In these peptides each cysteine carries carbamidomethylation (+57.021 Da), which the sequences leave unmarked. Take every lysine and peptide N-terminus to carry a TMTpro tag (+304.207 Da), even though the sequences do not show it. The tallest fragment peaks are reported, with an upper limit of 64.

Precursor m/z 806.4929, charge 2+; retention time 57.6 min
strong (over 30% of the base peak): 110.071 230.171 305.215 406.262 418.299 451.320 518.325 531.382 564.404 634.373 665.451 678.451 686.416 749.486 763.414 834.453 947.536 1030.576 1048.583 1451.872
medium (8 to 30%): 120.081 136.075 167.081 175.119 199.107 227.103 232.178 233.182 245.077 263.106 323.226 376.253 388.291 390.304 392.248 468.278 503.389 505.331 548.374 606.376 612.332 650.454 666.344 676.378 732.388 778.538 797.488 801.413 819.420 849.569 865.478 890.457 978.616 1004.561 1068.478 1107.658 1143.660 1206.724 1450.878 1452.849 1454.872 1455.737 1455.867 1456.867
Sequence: TVEEALTIK 0.99
PTMs: only the fixed ones; Molecular formula: C60[13C]14H128N12[15N]4O22; Monoisotopic mass: 1610.9740 Da; Matched intensity: 46%; Bonds covered: 8 of 8; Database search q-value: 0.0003; Organism: Homo sapiens
Peak identities:
y(1): 451.320
y(2): 564.404
y(3): 665.451
y(4): 778.538
y(5): 849.569
y(6): 978.616
y(7): 1107.658
y(8): 1206.724
b(1): 406.262
b(2): 505.331
b(3): 634.373
b(4): 763.414
b(5): 834.453
b(6): 947.536
b(7): 1048.583
b(7)-H2O: 1030.576
b(8)-H2O: 1143.660
a(3): 606.376
precursor-H2O(2+): 797.488
cleaved tag: 305.215

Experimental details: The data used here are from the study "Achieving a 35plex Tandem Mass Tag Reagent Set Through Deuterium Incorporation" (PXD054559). This sample is of Homo sapiens origin. Sample details: material: cells. Enzymatic digestion was performed using trypsin. The peptide ions were fragmented by HCD.